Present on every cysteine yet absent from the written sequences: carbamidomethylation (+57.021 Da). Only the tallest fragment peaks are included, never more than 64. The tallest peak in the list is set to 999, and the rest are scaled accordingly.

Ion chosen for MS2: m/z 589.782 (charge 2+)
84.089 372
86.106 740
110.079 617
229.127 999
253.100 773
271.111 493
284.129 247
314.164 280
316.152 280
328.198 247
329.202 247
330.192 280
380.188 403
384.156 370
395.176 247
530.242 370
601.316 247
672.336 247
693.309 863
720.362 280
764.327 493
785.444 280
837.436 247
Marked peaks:
y4 530.242
y5 +Y 693.309
y6 +A 764.327
b3-H2O 284.129
internal SDL 316.152
Suggested sequence: VSDLAYMHDK
Reliability: good, 90%
Also possible: nothing close
Mods: none
Monoisotopic mass: 1177.5438 Da
Cleavages seen: 3 of 9
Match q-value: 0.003
Order taken from the database: V1-L4, M7-K10

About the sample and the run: Experimental condition: organism: Helicobacter pylori. Enzyme: trypsin.